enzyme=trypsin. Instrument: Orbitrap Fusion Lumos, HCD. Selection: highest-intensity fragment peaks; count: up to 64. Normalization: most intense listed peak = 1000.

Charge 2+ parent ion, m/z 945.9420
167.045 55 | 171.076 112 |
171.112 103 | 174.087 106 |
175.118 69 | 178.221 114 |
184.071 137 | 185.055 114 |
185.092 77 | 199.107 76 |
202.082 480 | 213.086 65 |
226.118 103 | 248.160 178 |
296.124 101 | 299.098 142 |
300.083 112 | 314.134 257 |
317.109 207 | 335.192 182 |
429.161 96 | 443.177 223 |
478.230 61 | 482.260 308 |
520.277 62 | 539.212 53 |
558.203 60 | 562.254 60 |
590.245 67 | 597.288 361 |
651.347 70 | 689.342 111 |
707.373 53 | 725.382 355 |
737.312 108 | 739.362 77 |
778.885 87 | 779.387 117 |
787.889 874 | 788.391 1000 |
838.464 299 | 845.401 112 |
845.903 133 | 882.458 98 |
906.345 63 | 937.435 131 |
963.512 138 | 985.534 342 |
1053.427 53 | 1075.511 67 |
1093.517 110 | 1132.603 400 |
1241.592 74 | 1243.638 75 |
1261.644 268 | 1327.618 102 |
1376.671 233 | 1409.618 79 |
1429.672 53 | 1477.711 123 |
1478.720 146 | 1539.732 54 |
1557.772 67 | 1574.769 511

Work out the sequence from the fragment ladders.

Taking the precursor at m/z 945.9420 with its charge of 2+, we get a neutral mass of 1889.869 Da.

y series read C-terminus first; origin at water plus a proton (19.018):
y2 248.160: +229.142 = tentatively K + T, order unknown
y3 335.192: +87.032 = S
y4 482.260: +147.068 = F
y5 597.288: +115.028 = D
y6 725.382: +128.094 = K
y7 838.464: +113.082 = L/I
y8 985.534: +147.070 = F
y9 1132.603: +147.069 = F
y10 1261.644: +129.041 = E
y11 1376.671: +115.027 = D
y12 1477.711: +101.040 = T
y13 1574.769: +97.058 = P
The whole peptide (MH+) lies 316.11 above the last y ion, matching a stretch that the mass alone does not identify

b series, N-terminal end first, starting from the mass of a proton (1.007):
b2 202.082: +201.075 = tentatively N + S, order unknown
b3 317.109: +115.027 = D
b ion 906.345: +589.236 = a stretch that the mass alone does not identify
b ion 1409.618: +503.273 = a stretch that the mass alone does not identify

Putting the steps together: [201.075 Da]DPTDEFFLKDFS[229.142 Da]. This is not a full sequence. Leu and Ile weigh the same, so both are written L.

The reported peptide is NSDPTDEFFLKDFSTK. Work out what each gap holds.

- NS: calculated 201.075, observed 201.075
- TK: calculated 229.143, observed 229.142
Peptide mass: 1889.868 Da (calculated).

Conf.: high, 99%
Assignments: 171.112 -> int PT-28; 174.087 -> a2; 184.071 -> b2-18; 185.055 -> b2-17; 185.092 -> int DP-28; 199.107 -> int PT; 202.082 -> b2; 213.086 -> int DP; 248.160 -> y2; 296.124 -> int DPT-18; 299.098 -> b3-18; 300.083 -> b3-17; 314.134 -> int DPT; 317.109 -> b3; 335.192 -> y3; 429.161 -> int DPTD; 443.177 -> int PTDE; 478.230 -> int KDFS; 482.260 -> y4; 539.212 -> int DEFF; 590.245 -> int PTDEF; 597.288 -> y5; 707.373 -> y6-18; 725.382 -> y6; 737.312 -> int PTDEFF; 739.362 -> y12(2+); 778.885 -> y13-18(2+); 779.387 -> y13-18(2+) M+1; 787.889 -> y13(2+); 788.391 -> y13(2+) M+1; 838.464 -> y7; 845.401 -> y14(2+); 845.903 -> y14(2+) M+1; 906.345 -> b8; 937.435 -> prec-17(2+); 985.534 -> y8; 1132.603 -> y9; 1243.638 -> y10-18; 1261.644 -> y10; 1376.671 -> y11; 1409.618 -> b12; 1477.711 -> y12; 1478.720 -> y12 M+1; 1574.769 -> y13